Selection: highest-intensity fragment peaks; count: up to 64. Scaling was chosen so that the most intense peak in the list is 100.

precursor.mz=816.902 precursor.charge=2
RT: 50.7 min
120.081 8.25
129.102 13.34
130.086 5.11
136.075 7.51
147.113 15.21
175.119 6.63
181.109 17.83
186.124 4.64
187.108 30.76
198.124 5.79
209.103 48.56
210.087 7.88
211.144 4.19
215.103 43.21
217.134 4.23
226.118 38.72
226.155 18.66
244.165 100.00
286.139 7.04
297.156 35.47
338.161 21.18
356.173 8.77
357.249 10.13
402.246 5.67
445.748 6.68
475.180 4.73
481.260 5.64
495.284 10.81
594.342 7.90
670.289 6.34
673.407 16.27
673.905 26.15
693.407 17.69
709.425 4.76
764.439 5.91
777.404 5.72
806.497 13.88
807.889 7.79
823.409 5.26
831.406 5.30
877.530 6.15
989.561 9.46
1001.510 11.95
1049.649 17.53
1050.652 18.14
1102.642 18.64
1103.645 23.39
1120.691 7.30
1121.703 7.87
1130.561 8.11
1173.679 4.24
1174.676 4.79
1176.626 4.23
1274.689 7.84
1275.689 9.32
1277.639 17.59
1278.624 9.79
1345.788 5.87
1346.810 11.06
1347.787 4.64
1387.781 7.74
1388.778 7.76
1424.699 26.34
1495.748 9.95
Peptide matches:
#1 HAFFEGLNWENIR (confidence 99%)
Monoisotopic mass: 1631.7845 Da; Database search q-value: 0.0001; From protein: Serine/threonine-protein kinase MRCK beta (CDC42BPB, Q9Y5S2); Residues: 339-351; Neutral mass: 1631.789 Da; Residues whose order the peaks leave open: G6-L7, N8-E10, N11-I12
Explained peaks:
b2 209.103
y11 1424.699
b3-H2O 338.161
a2 181.109
y10 1277.639
y8 1001.510
y12 1495.748
b3 356.173
Imm-F 120.081
y9 1130.561
precursor-H2O++ 807.889
y1 175.119
y3 402.246
y6 831.406

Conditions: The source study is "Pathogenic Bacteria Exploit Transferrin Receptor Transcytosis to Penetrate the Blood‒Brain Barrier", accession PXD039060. Species sampled: Homo sapiens. Sample details: strain: HBMEC (human brain microvascular endothelial cells). Digestion protease: trypsin. The fragmentation method was HCD, and the measurements were made on Q Exactive HF.